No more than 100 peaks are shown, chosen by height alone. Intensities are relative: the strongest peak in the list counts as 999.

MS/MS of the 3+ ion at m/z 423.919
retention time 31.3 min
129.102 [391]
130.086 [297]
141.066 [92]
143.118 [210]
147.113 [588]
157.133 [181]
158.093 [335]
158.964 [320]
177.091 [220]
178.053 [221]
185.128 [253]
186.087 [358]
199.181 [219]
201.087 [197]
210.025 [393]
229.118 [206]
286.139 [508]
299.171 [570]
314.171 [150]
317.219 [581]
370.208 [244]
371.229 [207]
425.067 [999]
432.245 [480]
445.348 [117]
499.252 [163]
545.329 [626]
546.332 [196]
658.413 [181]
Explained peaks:
y1 147.113
y3 317.219
y4 432.245
y5 545.329
y6 658.413
b2 186.087
b3 299.171
b4 370.208
b5 499.252
y1-H2O 129.102
y1-NH3 130.086
a2 158.093
int(AL-CO) 157.133
int(AL) 185.128
int(AE) 201.087
int(ID) 229.118
int(IDG) 286.139
int(LAE) 314.171
y5+i 546.332
Peptide: NALAELIIDGIK
Est. probability: 99%
Alternatives: none found
Modifications: none
Calculated monoisotopic mass: 1268.7340 Da
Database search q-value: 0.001
Order not fixed by the main ion series: N1-A2, G10-I11

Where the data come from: The digest was prepared with trypsin. The experiment used Q Exactive as its mass spectrometer.